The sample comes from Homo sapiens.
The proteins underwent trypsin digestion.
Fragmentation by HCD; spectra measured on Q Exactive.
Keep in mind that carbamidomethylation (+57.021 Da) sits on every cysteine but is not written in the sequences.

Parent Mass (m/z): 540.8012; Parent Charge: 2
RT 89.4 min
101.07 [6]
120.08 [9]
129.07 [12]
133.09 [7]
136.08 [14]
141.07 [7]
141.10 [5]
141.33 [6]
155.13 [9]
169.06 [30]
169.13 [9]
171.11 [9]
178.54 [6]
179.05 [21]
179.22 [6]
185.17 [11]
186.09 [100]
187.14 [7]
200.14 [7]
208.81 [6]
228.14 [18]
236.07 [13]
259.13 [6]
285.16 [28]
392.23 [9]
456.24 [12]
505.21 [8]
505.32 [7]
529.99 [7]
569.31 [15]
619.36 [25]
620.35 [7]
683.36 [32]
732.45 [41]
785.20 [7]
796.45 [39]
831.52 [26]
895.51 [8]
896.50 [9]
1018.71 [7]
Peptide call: GQVLNIQM[Oxidation]R[Label:13C(6)]
Confidence: near certain, 99%
Also possible: none
Mods: oxidation on M8 and a heavy SILAC label on R9
Share of listed intensity explained: 66%
Cleavages seen: 5 of 8
Protein: Lupus La protein (SSB, P05455)
Protein's organism: Homo sapiens
Precursor neutral mass: 1079.588 Da
Annotation:
186.09,b2
732.45,y6-CH4SO
796.45,y6
683.36,y5
169.06,b2-NH3
285.16,b3
831.52,y7-CH4SO
619.36,y5-CH4SO
228.14,internal QV
569.31,y4
456.24,y3
392.23,y3-CH4SO
895.51,y7
505.32,y4-CH4SO
200.14,internal QV-CO
101.07,immonium Q